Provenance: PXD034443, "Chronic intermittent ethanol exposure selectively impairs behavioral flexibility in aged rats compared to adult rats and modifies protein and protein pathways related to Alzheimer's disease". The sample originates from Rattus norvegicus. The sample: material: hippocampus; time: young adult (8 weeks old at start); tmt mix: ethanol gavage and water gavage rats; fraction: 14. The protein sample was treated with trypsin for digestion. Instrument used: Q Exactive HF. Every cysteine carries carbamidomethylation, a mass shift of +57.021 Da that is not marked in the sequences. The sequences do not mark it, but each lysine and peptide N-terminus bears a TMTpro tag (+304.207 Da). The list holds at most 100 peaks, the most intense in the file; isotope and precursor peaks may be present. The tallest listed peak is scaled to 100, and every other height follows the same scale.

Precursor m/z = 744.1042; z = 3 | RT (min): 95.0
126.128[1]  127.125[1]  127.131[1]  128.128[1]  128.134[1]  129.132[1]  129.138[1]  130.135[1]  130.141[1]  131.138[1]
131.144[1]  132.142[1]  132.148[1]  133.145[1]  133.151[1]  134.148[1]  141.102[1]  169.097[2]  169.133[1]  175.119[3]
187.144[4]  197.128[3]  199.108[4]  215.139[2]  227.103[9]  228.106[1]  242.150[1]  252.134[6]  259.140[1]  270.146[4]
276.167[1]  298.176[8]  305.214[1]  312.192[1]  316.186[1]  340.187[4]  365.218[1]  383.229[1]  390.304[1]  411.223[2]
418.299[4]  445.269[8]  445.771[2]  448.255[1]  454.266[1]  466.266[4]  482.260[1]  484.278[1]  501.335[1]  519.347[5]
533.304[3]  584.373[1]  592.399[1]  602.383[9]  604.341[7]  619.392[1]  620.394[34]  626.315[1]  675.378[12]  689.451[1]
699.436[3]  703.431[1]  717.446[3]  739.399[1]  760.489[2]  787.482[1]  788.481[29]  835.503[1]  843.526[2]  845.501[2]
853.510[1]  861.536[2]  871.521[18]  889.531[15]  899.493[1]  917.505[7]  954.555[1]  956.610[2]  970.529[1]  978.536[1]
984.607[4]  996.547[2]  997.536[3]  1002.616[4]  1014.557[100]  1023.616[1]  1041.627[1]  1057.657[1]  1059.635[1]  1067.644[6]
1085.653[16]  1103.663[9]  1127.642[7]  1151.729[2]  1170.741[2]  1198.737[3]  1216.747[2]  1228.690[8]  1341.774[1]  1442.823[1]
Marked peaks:
y1 +R: 175.12
y2 +T: 276.17
y5 +SGL: 533.30
y6 +A: 604.34
y7 +A: 675.38
y9 +EI: 917.51
y10 +P: 1014.56
y11 +L: 1127.64
y12 +T: 1228.69
y13 +L: 1341.77
b1 +L: 418.30
b2 +T: 519.35
b3 +T: 620.39
b4 +P: 717.45
b5 +A: 788.48
b6 +T: 889.53
b7 +L: 1002.62
b8 +T: 1103.66
b9 +L: 1216.75
y2-NH3: 259.14
y9-H2O: 899.49
y10-H2O: 996.55
y10-NH3: 997.54
b2-H2O: 501.34
b3-H2O: 602.38
b4-H2O: 699.44
b6-H2O: 871.52
b7-H2O: 984.61
b8-H2O: 1085.65
b9-H2O: 1198.74
a1: 390.30
a3: 592.40
a4: 689.45
a5: 760.49
a6: 861.54
int(PA-CO): 141.10
int(PA): 169.10
int(TL-CO): 187.14
int(TL-H2O): 197.13
int(TP): 199.11
int(TL): 215.14
int(PE): 227.10
int(TPA-H2O): 252.13
int(TPA): 270.15
int(TLT-H2O): 298.18
int(TLP): 312.19
int(TLT): 316.19
int(LPE): 340.19
int(PATL): 383.23
int(PEIA): 411.22
int(PEIAA): 482.26
int(PATLT): 484.28
intact tag: 305.21
tag reporter: 126.13
tag reporter: 127.13
tag reporter: 127.13
tag reporter: 128.13
tag reporter: 128.13
tag reporter: 129.13
tag reporter: 129.14
tag reporter: 130.14
tag reporter: 130.14
tag reporter: 131.14
tag reporter: 131.14
tag reporter: 132.14
tag reporter: 132.15
tag reporter: 133.15
tag reporter: 133.15
tag reporter: 134.15
int(PE) isotope: 228.11
Top hit: LTTPATLTLPEIAASGLTR
Assignment confidence: 99%
Modified residues: only the fixed ones; Elemental formula: C93[13C]7H173N23[15N]2O31; Monoisotopic mass: 2229.2905 Da; Error: +0.1 ppm; Matched intensity: 89%; Backbone bonds with an ion: 15 of 18; Neutral mass: 2229.291 Da; Residues the ladder does not order: E11-I12, S15-L17